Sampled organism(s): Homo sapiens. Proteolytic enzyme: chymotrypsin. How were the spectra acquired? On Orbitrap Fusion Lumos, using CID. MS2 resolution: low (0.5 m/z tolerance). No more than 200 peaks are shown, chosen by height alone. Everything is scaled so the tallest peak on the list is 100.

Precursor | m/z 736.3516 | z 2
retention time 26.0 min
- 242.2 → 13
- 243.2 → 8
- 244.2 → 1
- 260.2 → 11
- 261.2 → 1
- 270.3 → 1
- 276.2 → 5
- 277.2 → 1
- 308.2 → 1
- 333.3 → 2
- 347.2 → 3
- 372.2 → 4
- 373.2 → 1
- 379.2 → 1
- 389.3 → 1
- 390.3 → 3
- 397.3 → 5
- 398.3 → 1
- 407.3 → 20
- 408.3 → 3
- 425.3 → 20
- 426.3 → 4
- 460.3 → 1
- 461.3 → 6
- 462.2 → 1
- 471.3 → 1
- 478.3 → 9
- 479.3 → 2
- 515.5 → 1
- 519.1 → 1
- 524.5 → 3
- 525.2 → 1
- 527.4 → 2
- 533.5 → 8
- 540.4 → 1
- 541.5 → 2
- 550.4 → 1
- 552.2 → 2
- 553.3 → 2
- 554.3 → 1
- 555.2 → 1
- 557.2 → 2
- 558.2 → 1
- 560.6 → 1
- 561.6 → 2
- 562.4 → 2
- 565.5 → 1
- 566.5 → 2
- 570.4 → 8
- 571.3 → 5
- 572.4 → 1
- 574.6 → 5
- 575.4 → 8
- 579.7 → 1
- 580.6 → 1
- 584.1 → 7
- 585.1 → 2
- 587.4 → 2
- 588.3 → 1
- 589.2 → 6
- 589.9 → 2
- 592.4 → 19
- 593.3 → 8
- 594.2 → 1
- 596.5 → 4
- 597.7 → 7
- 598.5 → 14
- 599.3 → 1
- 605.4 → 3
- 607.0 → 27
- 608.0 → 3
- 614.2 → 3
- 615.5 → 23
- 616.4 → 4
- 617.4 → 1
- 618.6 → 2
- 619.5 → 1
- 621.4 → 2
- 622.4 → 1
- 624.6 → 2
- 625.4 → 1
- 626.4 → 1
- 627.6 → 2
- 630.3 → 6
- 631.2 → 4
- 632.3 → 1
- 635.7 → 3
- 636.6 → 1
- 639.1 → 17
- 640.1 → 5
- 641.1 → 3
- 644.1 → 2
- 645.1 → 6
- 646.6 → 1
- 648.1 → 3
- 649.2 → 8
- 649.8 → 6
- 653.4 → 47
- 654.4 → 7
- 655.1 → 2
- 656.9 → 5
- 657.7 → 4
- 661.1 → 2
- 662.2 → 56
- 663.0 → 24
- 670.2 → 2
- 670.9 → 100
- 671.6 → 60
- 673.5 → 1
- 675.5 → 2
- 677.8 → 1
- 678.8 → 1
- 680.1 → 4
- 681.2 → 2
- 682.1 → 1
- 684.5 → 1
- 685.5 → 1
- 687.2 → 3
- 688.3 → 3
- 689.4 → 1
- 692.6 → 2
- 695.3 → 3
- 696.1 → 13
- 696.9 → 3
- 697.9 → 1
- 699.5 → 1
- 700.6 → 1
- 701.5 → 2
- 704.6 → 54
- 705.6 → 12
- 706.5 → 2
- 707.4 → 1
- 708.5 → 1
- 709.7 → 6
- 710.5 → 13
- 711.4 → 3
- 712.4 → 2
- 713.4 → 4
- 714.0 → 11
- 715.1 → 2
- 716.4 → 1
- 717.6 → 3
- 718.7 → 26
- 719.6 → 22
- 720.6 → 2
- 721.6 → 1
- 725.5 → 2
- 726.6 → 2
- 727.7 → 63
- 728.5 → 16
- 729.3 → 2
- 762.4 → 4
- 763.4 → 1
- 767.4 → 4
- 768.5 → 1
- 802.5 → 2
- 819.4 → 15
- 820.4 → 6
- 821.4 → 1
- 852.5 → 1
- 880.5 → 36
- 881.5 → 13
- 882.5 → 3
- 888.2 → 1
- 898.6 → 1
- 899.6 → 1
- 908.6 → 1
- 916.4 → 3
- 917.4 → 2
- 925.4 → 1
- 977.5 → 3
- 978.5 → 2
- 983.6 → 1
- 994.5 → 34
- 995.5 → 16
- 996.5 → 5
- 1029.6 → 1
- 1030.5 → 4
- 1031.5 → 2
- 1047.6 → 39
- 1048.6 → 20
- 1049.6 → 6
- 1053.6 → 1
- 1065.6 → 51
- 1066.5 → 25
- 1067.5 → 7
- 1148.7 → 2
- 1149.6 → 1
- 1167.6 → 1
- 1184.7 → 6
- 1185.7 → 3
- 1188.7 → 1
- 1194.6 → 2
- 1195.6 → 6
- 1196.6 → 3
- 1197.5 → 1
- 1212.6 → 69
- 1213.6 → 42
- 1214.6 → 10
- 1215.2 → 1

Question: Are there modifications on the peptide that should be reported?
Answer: Yes. Modification(s): oxidation on M12.

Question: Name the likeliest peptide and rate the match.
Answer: SSLHPMGGLNAM[Oxidation]QL
Estimated confidence: very strong

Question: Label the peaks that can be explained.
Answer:
478.3 y4
592.4 y5
762.4 y7
819.4 y8
1047.6 y10
425.3 b4
653.4 b6
710.5 b7
767.4 b8
880.5 b9
994.5 b10
1065.6 b11
1212.6 b12
607.0 b12 2+
670.9 b13 2+
242.2 y2-H2O
390.3 y3-NH3
461.3 y4-NH3
575.4 y5-NH3
1030.5 y10-NH3
977.5 b10-NH3
1195.6 b12-NH3
397.3 a4
260.2 y2 or a3
407.3 y3 or b4-H2O
727.7 precursor-H2O 2+
426.3 b4 iso1
462.2 y4-NH3 iso1
479.3 y4 iso1
593.3 y5 iso1
654.4 b6 iso1
711.4 b7 iso1
763.4 y7 iso1
768.5 b8 iso1
820.4 y8 iso1
881.5 b9 iso1
978.5 b10-NH3 iso1
995.5 b10 iso1
1031.5 y10-NH3 iso1
1066.5 b11 iso1
1196.6 b12-NH3 iso1
1213.6 b12 iso1

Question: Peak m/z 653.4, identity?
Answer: It is b6 at m/z 653.4: the first 6 residues (SSLHPM), charge 1+.

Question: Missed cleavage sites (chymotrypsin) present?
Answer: 2: after L3 and L9.

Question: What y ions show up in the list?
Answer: y4, y5, y7, y8 and y10.

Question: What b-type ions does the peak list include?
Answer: b4, b6, b7, b8, b9, b10, b11, b12 and b13.